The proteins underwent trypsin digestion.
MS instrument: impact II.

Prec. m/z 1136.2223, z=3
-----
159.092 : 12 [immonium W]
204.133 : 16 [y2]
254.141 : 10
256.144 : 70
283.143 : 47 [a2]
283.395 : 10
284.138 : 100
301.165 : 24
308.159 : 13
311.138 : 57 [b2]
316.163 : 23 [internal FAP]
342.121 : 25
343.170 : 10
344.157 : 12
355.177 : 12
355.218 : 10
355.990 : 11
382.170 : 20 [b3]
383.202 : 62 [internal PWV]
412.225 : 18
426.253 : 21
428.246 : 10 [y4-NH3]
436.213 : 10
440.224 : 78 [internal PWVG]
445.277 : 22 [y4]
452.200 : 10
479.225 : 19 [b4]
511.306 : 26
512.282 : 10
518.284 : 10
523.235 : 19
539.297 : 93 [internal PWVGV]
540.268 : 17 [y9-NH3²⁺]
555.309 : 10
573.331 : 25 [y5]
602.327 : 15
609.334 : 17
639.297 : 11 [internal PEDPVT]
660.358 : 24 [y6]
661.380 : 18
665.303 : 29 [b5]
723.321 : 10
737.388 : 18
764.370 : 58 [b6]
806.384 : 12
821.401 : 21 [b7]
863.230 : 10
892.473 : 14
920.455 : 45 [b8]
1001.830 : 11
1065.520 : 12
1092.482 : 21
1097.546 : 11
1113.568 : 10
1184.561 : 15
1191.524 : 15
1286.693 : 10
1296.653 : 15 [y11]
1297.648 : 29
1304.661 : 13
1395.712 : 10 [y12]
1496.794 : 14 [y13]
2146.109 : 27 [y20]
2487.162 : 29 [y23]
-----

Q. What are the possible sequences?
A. YFAPWVGVPEDPVTGSAHTVLSSYWSQQLGK
Estimated confidence: confident